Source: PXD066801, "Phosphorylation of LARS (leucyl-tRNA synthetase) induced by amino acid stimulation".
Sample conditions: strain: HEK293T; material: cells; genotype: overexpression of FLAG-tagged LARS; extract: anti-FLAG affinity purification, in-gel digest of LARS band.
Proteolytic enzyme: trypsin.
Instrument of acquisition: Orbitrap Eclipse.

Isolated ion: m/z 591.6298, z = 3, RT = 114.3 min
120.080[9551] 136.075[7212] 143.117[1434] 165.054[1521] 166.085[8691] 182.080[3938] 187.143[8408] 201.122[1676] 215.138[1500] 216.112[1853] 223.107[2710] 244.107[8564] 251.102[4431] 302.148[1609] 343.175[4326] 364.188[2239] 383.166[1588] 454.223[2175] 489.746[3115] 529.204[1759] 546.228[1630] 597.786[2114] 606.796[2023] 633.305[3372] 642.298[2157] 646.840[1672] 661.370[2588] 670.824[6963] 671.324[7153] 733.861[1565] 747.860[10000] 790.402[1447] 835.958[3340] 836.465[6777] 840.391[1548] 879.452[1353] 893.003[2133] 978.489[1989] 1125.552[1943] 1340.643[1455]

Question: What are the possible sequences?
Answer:
#1 SLLHGDFHAFSAGPGLF, probability 0.99

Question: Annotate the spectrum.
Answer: {"166.085": "y1", "633.305": "y12(2+)", "201.122": "b2", "454.223": "b8(2+)", "978.489": "b9", "489.746": "b9(2+)", "1125.552": "b10", "606.796": "b11(2+)", "1340.643": "b13", "670.824": "b13(2+)", "747.860": "b15(2+)", "597.786": "b11-H2O(2+)", "120.080": "imm(F)", "671.324": "b13(2+)+i"}

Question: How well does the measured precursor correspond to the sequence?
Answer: Calculation gives m/z 591.6300, hence an error of -0.4 ppm.

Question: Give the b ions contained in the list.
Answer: b2, b8, b9, b10, b11, b13 and b15.